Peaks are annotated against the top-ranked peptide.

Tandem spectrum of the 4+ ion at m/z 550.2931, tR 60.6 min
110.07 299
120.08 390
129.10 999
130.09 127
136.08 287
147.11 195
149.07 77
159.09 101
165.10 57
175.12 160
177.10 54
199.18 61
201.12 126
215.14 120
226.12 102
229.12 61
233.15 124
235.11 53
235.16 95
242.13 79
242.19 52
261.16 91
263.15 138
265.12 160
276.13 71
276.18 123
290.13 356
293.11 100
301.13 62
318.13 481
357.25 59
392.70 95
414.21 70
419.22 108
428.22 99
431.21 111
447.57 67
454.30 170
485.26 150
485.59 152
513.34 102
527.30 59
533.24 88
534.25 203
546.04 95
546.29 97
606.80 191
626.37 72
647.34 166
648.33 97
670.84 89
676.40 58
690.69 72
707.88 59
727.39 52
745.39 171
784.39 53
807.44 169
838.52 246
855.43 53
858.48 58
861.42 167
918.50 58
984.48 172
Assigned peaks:
- 110.07: imm(H)
- 129.10: b2 2+
- 130.09: y1-NH3
- 147.11: y1
- 201.12: int. DL-CO
- 229.12: int. DL
- 242.19: int. KL
- 261.16: y2
- 392.70: y7 2+
- 419.22: y4
- 428.22: y8 2+
- 447.57: y12 3+
- 485.26: y13 3+
- 485.59: y13 3+ isotope
- 534.25: y5
- 546.04: parent-NH3 4+
- 546.29: parent-NH3 4+ isotope
- 606.80: y11 2+
- 647.34: y6
- 670.84: y12 2+
- 690.69: y18 3+
- 707.88: b12 2+
- 727.39: y13 2+
- 745.39: b6
- 784.39: y7
- 855.43: y8
- 858.48: b7
- 984.48: y9
Rank 1: KKLEMDLKDLEAHIDSANK - 99%
Formula: C94H160N26O32S | Error: +0.9 ppm | Matched intensity: 47% | Protein match: Myosin-9 (MYH9, P35579) | Protein positions: 1613-1631 | Precursor neutral mass: 2197.143 Da | Stretches of unproven order: L3-D6, D9-L10, S16-A17

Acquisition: Species of origin: Homo sapiens. Peptides were produced with trypsin as the protease. The fragments were produced by HCD.